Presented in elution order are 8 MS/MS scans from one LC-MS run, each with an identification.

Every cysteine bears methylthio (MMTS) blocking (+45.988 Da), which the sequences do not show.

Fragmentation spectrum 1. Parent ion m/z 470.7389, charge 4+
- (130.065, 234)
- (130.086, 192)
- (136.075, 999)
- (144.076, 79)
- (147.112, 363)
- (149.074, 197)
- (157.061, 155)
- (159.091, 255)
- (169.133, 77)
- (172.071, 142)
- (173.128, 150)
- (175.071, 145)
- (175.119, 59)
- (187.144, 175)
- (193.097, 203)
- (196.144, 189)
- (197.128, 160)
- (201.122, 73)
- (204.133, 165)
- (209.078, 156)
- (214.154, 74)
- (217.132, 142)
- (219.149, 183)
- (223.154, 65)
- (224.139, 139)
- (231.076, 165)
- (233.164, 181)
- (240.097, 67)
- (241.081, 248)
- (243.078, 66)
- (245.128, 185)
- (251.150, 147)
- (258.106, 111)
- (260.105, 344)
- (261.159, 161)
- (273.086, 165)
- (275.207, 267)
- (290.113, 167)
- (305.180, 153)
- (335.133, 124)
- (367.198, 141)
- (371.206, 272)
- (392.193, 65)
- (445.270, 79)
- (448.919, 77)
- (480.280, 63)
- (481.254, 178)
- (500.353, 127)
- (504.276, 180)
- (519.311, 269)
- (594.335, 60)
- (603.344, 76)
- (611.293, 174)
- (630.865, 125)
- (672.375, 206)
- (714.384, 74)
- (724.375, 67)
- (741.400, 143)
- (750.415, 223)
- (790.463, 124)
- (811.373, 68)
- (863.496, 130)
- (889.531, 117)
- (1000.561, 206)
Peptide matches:
- NGYSDPFVHIFVNDKK	99%
Elemental formula: C87H126N22O25
Monoisotopic mass: 1878.9264 Da
Error: +0.0 ppm
Backbone bonds with an ion: 10 of 15
Peak annotations:
- (130.065, 234) (unknown)
- (130.086, 192) (y1-NH3)
- (136.075, 999) (imm Y)
- (144.076, 79) (a2)
- (147.112, 363) (y1)
- (149.074, 197) (unknown)
- (157.061, 155) (unknown)
- (159.091, 255) (unknown)
- (169.133, 77) (unknown)
- (172.071, 142) (b2)
- (173.128, 150) (unknown)
- (175.071, 145) (unknown)
- (175.119, 59) (unknown)
- (187.144, 175) (unknown)
- (193.097, 203) (unknown)
- (196.144, 189) (unknown)
- (197.128, 160) (unknown)
- (201.122, 73) (unknown)
- (204.133, 165) (unknown)
- (209.078, 156) (unknown)
- (214.154, 74) (unknown)
- (217.132, 142) (unknown)
- (219.149, 183) (unknown)
- (223.154, 65) (unknown)
- (224.139, 139) (unknown)
- (231.076, 165) (unknown)
- (233.164, 181) (unknown)
- (240.097, 67) (unknown)
- (241.081, 248) (unknown)
- (243.078, 66) (unknown)
- (245.128, 185) (unknown)
- (251.150, 147) (unknown)
- (258.106, 111) (unknown)
- (260.105, 344) (unknown)
- (261.159, 161) (unknown)
- (273.086, 165) (unknown)
- (275.207, 267) (y2)
- (290.113, 167) (unknown)
- (305.180, 153) (unknown)
- (335.133, 124) (b3)
- (367.198, 141) (y6-NH3++)
- (371.206, 272) (unknown)
- (392.193, 65) (unknown)
- (445.270, 79) (unknown)
- (448.919, 77) (unknown)
- (480.280, 63) (unknown)
- (481.254, 178) (int. PFVH)
- (500.353, 127) (unknown)
- (504.276, 180) (y4)
- (519.311, 269) (unknown)
- (594.335, 60) (int. PFVHI)
- (603.344, 76) (y5)
- (611.293, 174) (unknown)
- (630.865, 125) (unknown)
- (672.375, 206) (y11++)
- (714.384, 74) (unknown)
- (724.375, 67) (unknown)
- (741.400, 143) (unknown)
- (750.415, 223) (y6)
- (790.463, 124) (unknown)
- (811.373, 68) (unknown)
- (863.496, 130) (y7)
- (889.531, 117) (unknown)
- (1000.561, 206) (y8)

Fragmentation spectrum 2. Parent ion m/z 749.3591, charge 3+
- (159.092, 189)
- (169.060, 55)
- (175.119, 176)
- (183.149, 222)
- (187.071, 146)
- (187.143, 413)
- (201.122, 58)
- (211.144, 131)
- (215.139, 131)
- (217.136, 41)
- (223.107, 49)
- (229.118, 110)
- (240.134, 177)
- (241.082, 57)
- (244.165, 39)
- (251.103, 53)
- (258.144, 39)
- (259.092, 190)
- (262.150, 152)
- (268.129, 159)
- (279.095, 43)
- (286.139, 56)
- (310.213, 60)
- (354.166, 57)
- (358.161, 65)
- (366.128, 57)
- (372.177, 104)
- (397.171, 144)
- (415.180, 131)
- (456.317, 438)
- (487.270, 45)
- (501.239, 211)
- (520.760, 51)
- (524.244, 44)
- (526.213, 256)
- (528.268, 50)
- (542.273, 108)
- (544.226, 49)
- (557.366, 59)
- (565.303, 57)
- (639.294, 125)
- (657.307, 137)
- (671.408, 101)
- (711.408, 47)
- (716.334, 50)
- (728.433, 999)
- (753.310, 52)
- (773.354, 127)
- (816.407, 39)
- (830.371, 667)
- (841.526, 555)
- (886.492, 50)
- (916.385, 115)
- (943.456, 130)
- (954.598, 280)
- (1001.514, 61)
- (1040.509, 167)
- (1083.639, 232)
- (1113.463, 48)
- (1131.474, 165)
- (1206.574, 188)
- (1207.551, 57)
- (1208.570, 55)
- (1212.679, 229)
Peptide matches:
- FSHGLWISYDPIGGSQPNDR	90%
Elemental formula: C101H144N28O31
Monoisotopic mass: 2245.0552 Da
Error: +0.1 ppm
Backbone bonds with an ion: 8 of 19
Peak annotations:
- (159.092, 189) (imm W)
- (169.060, 55) (unknown)
- (175.119, 176) (y1)
- (183.149, 222) (unknown)
- (187.071, 146) (unknown)
- (187.143, 413) (unknown)
- (201.122, 58) (unknown)
- (211.144, 131) (unknown)
- (215.139, 131) (unknown)
- (217.136, 41) (unknown)
- (223.107, 49) (unknown)
- (229.118, 110) (unknown)
- (240.134, 177) (unknown)
- (241.082, 57) (unknown)
- (244.165, 39) (unknown)
- (251.103, 53) (unknown)
- (258.144, 39) (unknown)
- (259.092, 190) (unknown)
- (262.150, 152) (unknown)
- (268.129, 159) (unknown)
- (279.095, 43) (unknown)
- (286.139, 56) (unknown)
- (310.213, 60) (unknown)
- (354.166, 57) (unknown)
- (358.161, 65) (unknown)
- (366.128, 57) (int. SYD)
- (372.177, 104) (unknown)
- (397.171, 144) (unknown)
- (415.180, 131) (unknown)
- (456.317, 438) (unknown)
- (487.270, 45) (unknown)
- (501.239, 211) (y4)
- (520.760, 51) (y10++)
- (524.244, 44) (unknown)
- (526.213, 256) (unknown)
- (528.268, 50) (unknown)
- (542.273, 108) (b5)
- (544.226, 49) (unknown)
- (557.366, 59) (unknown)
- (565.303, 57) (unknown)
- (639.294, 125) (unknown)
- (657.307, 137) (unknown)
- (671.408, 101) (unknown)
- (711.408, 47) (unknown)
- (716.334, 50) (y6)
- (728.433, 999) (unknown)
- (753.310, 52) (unknown)
- (773.354, 127) (y7)
- (816.407, 39) (unknown)
- (830.371, 667) (y8)
- (841.526, 555) (unknown)
- (886.492, 50) (unknown)
- (916.385, 115) (unknown)
- (943.456, 130) (y9)
- (954.598, 280) (unknown)
- (1001.514, 61) (unknown)
- (1040.509, 167) (y10)
- (1083.639, 232) (unknown)
- (1113.463, 48) (unknown)
- (1131.474, 165) (unknown)
- (1206.574, 188) (b10)
- (1207.551, 57) (unknown)
- (1208.570, 55) (unknown)
- (1212.679, 229) (unknown)
Looks chimeric with: EGVEELIGNTPLVK (2+, m/z 749.41): 187.071 = b2, 286.139 = b3, 415.180 = b4, 456.317 = y4, 544.226 = b5, 557.366 = y5, 657.307 = b6, 671.408 = y6, 728.433 = y7, 954.598 = y9, 1083.639 = y10, 1212.679 = y11

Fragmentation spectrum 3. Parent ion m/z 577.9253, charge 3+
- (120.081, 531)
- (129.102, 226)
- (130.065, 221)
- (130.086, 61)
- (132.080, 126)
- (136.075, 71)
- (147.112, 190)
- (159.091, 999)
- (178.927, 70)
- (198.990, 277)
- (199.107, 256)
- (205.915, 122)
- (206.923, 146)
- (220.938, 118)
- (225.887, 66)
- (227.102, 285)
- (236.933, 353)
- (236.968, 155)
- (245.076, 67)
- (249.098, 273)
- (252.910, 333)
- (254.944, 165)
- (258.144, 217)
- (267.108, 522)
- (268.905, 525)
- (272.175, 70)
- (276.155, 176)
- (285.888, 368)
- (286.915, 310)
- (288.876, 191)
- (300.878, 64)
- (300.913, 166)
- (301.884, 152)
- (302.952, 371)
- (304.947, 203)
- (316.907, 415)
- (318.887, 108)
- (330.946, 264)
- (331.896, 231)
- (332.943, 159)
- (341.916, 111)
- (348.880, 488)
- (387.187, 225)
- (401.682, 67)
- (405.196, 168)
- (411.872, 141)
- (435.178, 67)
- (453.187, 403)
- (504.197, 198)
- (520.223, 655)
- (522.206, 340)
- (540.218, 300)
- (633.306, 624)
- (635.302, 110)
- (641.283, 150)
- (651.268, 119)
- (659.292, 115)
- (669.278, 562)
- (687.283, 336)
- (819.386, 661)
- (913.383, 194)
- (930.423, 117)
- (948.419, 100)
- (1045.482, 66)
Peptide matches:
- EHWSFPEWIDEEK	99%
Elemental formula: C81H106N18O25
Monoisotopic mass: 1730.7577 Da
Error: -2.1 ppm
Backbone bonds with an ion: 11 of 12
Peak annotations:
- (120.081, 531) (imm F)
- (129.102, 226) (y1-H2O)
- (130.065, 221) (unknown)
- (130.086, 61) (y1-NH3)
- (132.080, 126) (unknown)
- (136.075, 71) (unknown)
- (147.112, 190) (y1)
- (159.091, 999) (imm W)
- (178.927, 70) (unknown)
- (198.990, 277) (unknown)
- (199.107, 256) (int. PE-CO)
- (205.915, 122) (unknown)
- (206.923, 146) (unknown)
- (220.938, 118) (unknown)
- (225.887, 66) (unknown)
- (227.102, 285) (int. PE)
- (236.933, 353) (unknown)
- (236.968, 155) (unknown)
- (245.076, 67) (int. DE)
- (249.098, 273) (b2-H2O)
- (252.910, 333) (unknown)
- (254.944, 165) (unknown)
- (258.144, 217) (y2-H2O)
- (267.108, 522) (b2)
- (268.905, 525) (unknown)
- (272.175, 70) (unknown)
- (276.155, 176) (y2)
- (285.888, 368) (unknown)
- (286.915, 310) (unknown)
- (288.876, 191) (unknown)
- (300.878, 64) (unknown)
- (300.913, 166) (unknown)
- (301.884, 152) (unknown)
- (302.952, 371) (unknown)
- (304.947, 203) (unknown)
- (316.907, 415) (unknown)
- (318.887, 108) (unknown)
- (330.946, 264) (unknown)
- (331.896, 231) (unknown)
- (332.943, 159) (unknown)
- (341.916, 111) (unknown)
- (348.880, 488) (unknown)
- (387.187, 225) (y3-H2O)
- (401.682, 67) (y6-NH3++)
- (405.196, 168) (y3)
- (411.872, 141) (unknown)
- (435.178, 67) (b3-H2O)
- (453.187, 403) (b3)
- (504.197, 198) (unknown)
- (520.223, 655) (y4)
- (522.206, 340) (b4-H2O)
- (540.218, 300) (b4)
- (633.306, 624) (y5)
- (635.302, 110) (unknown)
- (641.283, 150) (unknown)
- (651.268, 119) (unknown)
- (659.292, 115) (a5)
- (669.278, 562) (b5-H2O)
- (687.283, 336) (b5)
- (819.386, 661) (y6)
- (913.383, 194) (b7)
- (930.423, 117) (y7-H2O)
- (948.419, 100) (y7)
- (1045.482, 66) (y8)

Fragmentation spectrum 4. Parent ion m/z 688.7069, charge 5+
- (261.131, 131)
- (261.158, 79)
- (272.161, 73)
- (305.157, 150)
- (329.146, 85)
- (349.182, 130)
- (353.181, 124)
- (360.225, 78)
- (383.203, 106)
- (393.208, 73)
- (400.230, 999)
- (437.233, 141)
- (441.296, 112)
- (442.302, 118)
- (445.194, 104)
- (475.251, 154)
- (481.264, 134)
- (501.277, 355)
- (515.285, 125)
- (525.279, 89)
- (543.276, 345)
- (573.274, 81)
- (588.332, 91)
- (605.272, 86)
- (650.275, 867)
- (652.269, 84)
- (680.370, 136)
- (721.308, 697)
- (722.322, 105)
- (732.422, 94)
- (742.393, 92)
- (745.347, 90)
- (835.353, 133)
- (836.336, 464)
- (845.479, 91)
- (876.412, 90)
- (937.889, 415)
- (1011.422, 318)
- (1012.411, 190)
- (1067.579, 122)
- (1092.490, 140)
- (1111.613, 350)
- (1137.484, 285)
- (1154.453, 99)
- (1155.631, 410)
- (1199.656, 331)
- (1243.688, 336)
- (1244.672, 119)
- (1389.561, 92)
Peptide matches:
- NVDTIDKM(+15.99)DVTGLFGGSFHHDGPFDACTPQR	90%
Elemental formula: C147H219N41O49S3
Monoisotopic mass: 3438.5067 Da
Error: -2.5 ppm
Backbone bonds with an ion: 11 of 30
Peak annotations:
- (261.131, 131) (unknown)
- (261.158, 79) (int. LF)
- (272.161, 73) (int. TGL)
- (305.157, 150) (unknown)
- (329.146, 85) (b3)
- (349.182, 130) (unknown)
- (353.181, 124) (unknown)
- (360.225, 78) (unknown)
- (383.203, 106) (y3-NH3)
- (393.208, 73) (unknown)
- (400.230, 999) (y3)
- (437.233, 141) (unknown)
- (441.296, 112) (unknown)
- (442.302, 118) (unknown)
- (445.194, 104) (int. DTID)
- (475.251, 154) (unknown)
- (481.264, 134) (unknown)
- (501.277, 355) (y4)
- (515.285, 125) (a5)
- (525.279, 89) (unknown)
- (543.276, 345) (b5)
- (573.274, 81) (unknown)
- (588.332, 91) (unknown)
- (605.272, 86) (unknown)
- (650.275, 867) (y5)
- (652.269, 84) (unknown)
- (680.370, 136) (unknown)
- (721.308, 697) (y6)
- (722.322, 105) (unknown)
- (732.422, 94) (unknown)
- (742.393, 92) (unknown)
- (745.347, 90) (unknown)
- (835.353, 133) (unknown)
- (836.336, 464) (y7)
- (845.479, 91) (unknown)
- (876.412, 90) (unknown)
- (937.889, 415) (y17++)
- (1011.422, 318) (y18++)
- (1012.411, 190) (unknown)
- (1067.579, 122) (unknown)
- (1092.490, 140) (unknown)
- (1111.613, 350) (unknown)
- (1137.484, 285) (y10)
- (1154.453, 99) (unknown)
- (1155.631, 410) (unknown)
- (1199.656, 331) (unknown)
- (1243.688, 336) (unknown)
- (1244.672, 119) (unknown)
- (1389.561, 92) (y12)

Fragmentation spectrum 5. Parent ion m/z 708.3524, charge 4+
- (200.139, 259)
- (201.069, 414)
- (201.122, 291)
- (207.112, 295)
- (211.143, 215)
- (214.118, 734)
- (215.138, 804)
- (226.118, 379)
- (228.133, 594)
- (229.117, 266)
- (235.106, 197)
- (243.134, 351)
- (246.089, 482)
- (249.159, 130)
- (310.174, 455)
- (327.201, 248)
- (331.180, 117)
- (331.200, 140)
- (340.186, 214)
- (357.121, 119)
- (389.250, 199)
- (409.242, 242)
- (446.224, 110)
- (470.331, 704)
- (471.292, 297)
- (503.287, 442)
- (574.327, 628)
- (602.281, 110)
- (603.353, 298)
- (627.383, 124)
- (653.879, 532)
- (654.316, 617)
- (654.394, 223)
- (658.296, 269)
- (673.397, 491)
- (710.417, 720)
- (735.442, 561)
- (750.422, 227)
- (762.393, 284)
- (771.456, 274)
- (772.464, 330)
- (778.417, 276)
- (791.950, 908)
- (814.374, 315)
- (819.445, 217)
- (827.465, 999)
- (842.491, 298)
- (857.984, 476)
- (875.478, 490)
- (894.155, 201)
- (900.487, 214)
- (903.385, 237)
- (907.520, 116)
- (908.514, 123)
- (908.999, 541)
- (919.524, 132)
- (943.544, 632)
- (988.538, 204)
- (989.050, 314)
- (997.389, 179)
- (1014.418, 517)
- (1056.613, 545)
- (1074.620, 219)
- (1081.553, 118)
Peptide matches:
- APTPLEFDIYNNDHFHFVVAGASLR	90%
Elemental formula: C131H188N34O37
Monoisotopic mass: 2829.3875 Da
Error: -2.5 ppm
Backbone bonds with an ion: 7 of 24
Peak annotations:
- (200.139, 259) (unknown)
- (201.069, 414) (unknown)
- (201.122, 291) (unknown)
- (207.112, 295) (unknown)
- (211.143, 215) (unknown)
- (214.118, 734) (unknown)
- (215.138, 804) (unknown)
- (226.118, 379) (unknown)
- (228.133, 594) (unknown)
- (229.117, 266) (unknown)
- (235.106, 197) (unknown)
- (243.134, 351) (unknown)
- (246.089, 482) (unknown)
- (249.159, 130) (unknown)
- (310.174, 455) (unknown)
- (327.201, 248) (unknown)
- (331.180, 117) (unknown)
- (331.200, 140) (unknown)
- (340.186, 214) (unknown)
- (357.121, 119) (unknown)
- (389.250, 199) (unknown)
- (409.242, 242) (unknown)
- (446.224, 110) (unknown)
- (470.331, 704) (unknown)
- (471.292, 297) (unknown)
- (503.287, 442) (y5)
- (574.327, 628) (y6)
- (602.281, 110) (unknown)
- (603.353, 298) (unknown)
- (627.383, 124) (unknown)
- (653.879, 532) (unknown)
- (654.316, 617) (unknown)
- (654.394, 223) (unknown)
- (658.296, 269) (unknown)
- (673.397, 491) (y7)
- (710.417, 720) (unknown)
- (735.442, 561) (unknown)
- (750.422, 227) (unknown)
- (762.393, 284) (unknown)
- (771.456, 274) (unknown)
- (772.464, 330) (y8)
- (778.417, 276) (unknown)
- (791.950, 908) (unknown)
- (814.374, 315) (b14++)
- (819.445, 217) (unknown)
- (827.465, 999) (unknown)
- (842.491, 298) (unknown)
- (857.984, 476) (unknown)
- (875.478, 490) (unknown)
- (894.155, 201) (unknown)
- (900.487, 214) (unknown)
- (903.385, 237) (unknown)
- (907.520, 116) (unknown)
- (908.514, 123) (unknown)
- (908.999, 541) (unknown)
- (919.524, 132) (y9)
- (943.544, 632) (unknown)
- (988.538, 204) (unknown)
- (989.050, 314) (unknown)
- (997.389, 179) (unknown)
- (1014.418, 517) (unknown)
- (1056.613, 545) (y10)
- (1074.620, 219) (unknown)
- (1081.553, 118) (unknown)

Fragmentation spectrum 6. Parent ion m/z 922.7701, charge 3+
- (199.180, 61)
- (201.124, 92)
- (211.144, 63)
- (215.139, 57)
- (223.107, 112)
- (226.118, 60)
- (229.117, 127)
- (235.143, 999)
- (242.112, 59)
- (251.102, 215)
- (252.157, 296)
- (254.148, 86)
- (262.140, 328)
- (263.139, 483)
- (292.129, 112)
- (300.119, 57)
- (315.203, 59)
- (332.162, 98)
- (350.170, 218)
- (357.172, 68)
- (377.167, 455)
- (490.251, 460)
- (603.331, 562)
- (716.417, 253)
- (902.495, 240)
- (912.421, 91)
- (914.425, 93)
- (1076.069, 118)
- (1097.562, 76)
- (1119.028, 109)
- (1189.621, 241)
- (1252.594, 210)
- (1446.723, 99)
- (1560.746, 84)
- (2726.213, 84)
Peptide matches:
- VYSYQEVAEHNGPENFWIIIDDK	90%
Elemental formula: C127H180N30O40
Monoisotopic mass: 2765.2973 Da
Error: -3.2 ppm
Backbone bonds with an ion: 10 of 22
Peak annotations:
- (199.180, 61) (unknown)
- (201.124, 92) (int. EV-CO)
- (211.144, 63) (unknown)
- (215.139, 57) (unknown)
- (223.107, 112) (int. YS-CO)
- (226.118, 60) (unknown)
- (229.117, 127) (int. EV)
- (235.143, 999) (a2)
- (242.112, 59) (unknown)
- (251.102, 215) (int. YS)
- (252.157, 296) (unknown)
- (254.148, 86) (unknown)
- (262.140, 328) (y2)
- (263.139, 483) (b2)
- (292.129, 112) (int. YQ)
- (300.119, 57) (unknown)
- (315.203, 59) (unknown)
- (332.162, 98) (b3-H2O)
- (350.170, 218) (b3)
- (357.172, 68) (unknown)
- (377.167, 455) (y3)
- (490.251, 460) (y4)
- (603.331, 562) (y5)
- (716.417, 253) (y6)
- (902.495, 240) (y7)
- (912.421, 91) (unknown)
- (914.425, 93) (unknown)
- (1076.069, 118) (unknown)
- (1097.562, 76) (unknown)
- (1119.028, 109) (y19-NH3++)
- (1189.621, 241) (unknown)
- (1252.594, 210) (y21++)
- (1446.723, 99) (y12)
- (1560.746, 84) (y13)
- (2726.213, 84) (unknown)

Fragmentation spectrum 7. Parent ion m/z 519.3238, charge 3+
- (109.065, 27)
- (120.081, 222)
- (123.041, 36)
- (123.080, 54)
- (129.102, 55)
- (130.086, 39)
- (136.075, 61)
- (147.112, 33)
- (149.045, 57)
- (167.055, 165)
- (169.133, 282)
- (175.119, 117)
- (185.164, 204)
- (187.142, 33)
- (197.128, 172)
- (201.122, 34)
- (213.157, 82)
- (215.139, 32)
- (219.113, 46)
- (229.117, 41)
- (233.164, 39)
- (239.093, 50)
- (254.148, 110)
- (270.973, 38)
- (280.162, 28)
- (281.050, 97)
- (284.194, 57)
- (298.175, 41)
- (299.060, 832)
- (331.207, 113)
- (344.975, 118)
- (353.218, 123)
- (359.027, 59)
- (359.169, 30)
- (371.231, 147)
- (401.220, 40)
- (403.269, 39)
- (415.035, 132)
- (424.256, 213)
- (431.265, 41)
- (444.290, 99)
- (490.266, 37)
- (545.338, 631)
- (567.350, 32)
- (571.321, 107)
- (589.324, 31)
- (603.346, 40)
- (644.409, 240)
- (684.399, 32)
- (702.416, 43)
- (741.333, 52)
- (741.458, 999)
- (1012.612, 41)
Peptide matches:
- LVAFISAIPVTLGVR	99%
Elemental formula: C74H126N18O18
Monoisotopic mass: 1554.9497 Da
Error: -0.1 ppm
Backbone bonds with an ion: 11 of 14
Peak annotations:
- (109.065, 27) (unknown)
- (120.081, 222) (imm F)
- (123.041, 36) (unknown)
- (123.080, 54) (unknown)
- (129.102, 55) (unknown)
- (130.086, 39) (unknown)
- (136.075, 61) (unknown)
- (147.112, 33) (unknown)
- (149.045, 57) (unknown)
- (167.055, 165) (unknown)
- (169.133, 282) (int. PV-CO)
- (175.119, 117) (y1)
- (185.164, 204) (a2)
- (187.142, 33) (int. TL-CO)
- (197.128, 172) (int. PV)
- (201.122, 34) (int. IS)
- (213.157, 82) (b2)
- (215.139, 32) (int. TL)
- (219.113, 46) (int. AF)
- (229.117, 41) (unknown)
- (233.164, 39) (unknown)
- (239.093, 50) (unknown)
- (254.148, 110) (unknown)
- (270.973, 38) (unknown)
- (280.162, 28) (int. PVT-H2O)
- (281.050, 97) (unknown)
- (284.194, 57) (b3)
- (298.175, 41) (int. PVT)
- (299.060, 832) (unknown)
- (331.207, 113) (y3)
- (344.975, 118) (unknown)
- (353.218, 123) (unknown)
- (359.027, 59) (unknown)
- (359.169, 30) (unknown)
- (371.231, 147) (y7++)
- (401.220, 40) (unknown)
- (403.269, 39) (a4)
- (415.035, 132) (unknown)
- (424.256, 213) (unknown)
- (431.265, 41) (b4)
- (444.290, 99) (y4)
- (490.266, 37) (unknown)
- (545.338, 631) (y5)
- (567.350, 32) (int. PVTLGV)
- (571.321, 107) (unknown)
- (589.324, 31) (unknown)
- (603.346, 40) (unknown)
- (644.409, 240) (y6)
- (684.399, 32) (b7-H2O)
- (702.416, 43) (b7)
- (741.333, 52) (unknown)
- (741.458, 999) (y7)
- (1012.612, 41) (y10)

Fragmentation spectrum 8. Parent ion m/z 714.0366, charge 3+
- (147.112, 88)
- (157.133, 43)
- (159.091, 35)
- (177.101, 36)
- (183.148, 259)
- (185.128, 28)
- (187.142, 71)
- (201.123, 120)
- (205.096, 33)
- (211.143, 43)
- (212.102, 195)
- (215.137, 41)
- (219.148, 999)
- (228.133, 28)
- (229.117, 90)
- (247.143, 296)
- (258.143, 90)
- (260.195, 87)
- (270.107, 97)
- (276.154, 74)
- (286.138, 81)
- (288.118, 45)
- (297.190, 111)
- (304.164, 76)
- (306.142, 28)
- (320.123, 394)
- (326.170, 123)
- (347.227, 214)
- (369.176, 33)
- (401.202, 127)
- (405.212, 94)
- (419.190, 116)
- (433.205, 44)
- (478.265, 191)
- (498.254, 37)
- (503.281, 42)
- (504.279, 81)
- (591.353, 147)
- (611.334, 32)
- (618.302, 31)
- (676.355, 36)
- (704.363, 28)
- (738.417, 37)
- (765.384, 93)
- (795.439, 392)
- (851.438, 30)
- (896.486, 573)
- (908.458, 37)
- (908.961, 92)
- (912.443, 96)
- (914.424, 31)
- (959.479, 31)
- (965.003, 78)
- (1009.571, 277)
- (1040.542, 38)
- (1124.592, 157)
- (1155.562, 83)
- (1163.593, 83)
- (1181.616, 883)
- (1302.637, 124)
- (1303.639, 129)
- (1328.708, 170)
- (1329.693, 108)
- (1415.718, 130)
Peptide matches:
- GGPLDTAILFDKFFDNIEK	90%
Elemental formula: C100H150N22O30
Monoisotopic mass: 2139.0888 Da
Error: -0.4 ppm
Backbone bonds with an ion: 12 of 18
Peak annotations:
- (147.112, 88) (y1)
- (157.133, 43) (unknown)
- (159.091, 35) (unknown)
- (177.101, 36) (unknown)
- (183.148, 259) (unknown)
- (185.128, 28) (unknown)
- (187.142, 71) (unknown)
- (201.123, 120) (unknown)
- (205.096, 33) (unknown)
- (211.143, 43) (unknown)
- (212.102, 195) (b3)
- (215.137, 41) (unknown)
- (219.148, 999) (unknown)
- (228.133, 28) (unknown)
- (229.117, 90) (unknown)
- (247.143, 296) (unknown)
- (258.143, 90) (y2-H2O)
- (260.195, 87) (unknown)
- (270.107, 97) (unknown)
- (276.154, 74) (y2)
- (286.138, 81) (unknown)
- (288.118, 45) (unknown)
- (297.190, 111) (unknown)
- (304.164, 76) (unknown)
- (306.142, 28) (unknown)
- (320.123, 394) (unknown)
- (326.170, 123) (unknown)
- (347.227, 214) (unknown)
- (369.176, 33) (unknown)
- (401.202, 127) (unknown)
- (405.212, 94) (unknown)
- (419.190, 116) (unknown)
- (433.205, 44) (unknown)
- (478.265, 191) (unknown)
- (498.254, 37) (unknown)
- (503.281, 42) (y4)
- (504.279, 81) (unknown)
- (591.353, 147) (unknown)
- (611.334, 32) (unknown)
- (618.302, 31) (y5)
- (676.355, 36) (unknown)
- (704.363, 28) (unknown)
- (738.417, 37) (unknown)
- (765.384, 93) (y6)
- (795.439, 392) (unknown)
- (851.438, 30) (unknown)
- (896.486, 573) (unknown)
- (908.458, 37) (y15++)
- (908.961, 92) (unknown)
- (912.443, 96) (y7)
- (914.424, 31) (unknown)
- (959.479, 31) (unknown)
- (965.003, 78) (y16++)
- (1009.571, 277) (unknown)
- (1040.542, 38) (y8)
- (1124.592, 157) (unknown)
- (1155.562, 83) (y9)
- (1163.593, 83) (unknown)
- (1181.616, 883) (unknown)
- (1302.637, 124) (y10)
- (1303.639, 129) (y10 isotope)
- (1328.708, 170) (unknown)
- (1329.693, 108) (unknown)
- (1415.718, 130) (y11)

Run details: The sample comes from Saccharomyces cerevisiae. Sample details: material: whole cell lysate, affinity pulldown eluate; medium: YPD; time: mid-exponential phase. Cleavage enzyme: trypsin. For these measurements the instrument was Q Exactive.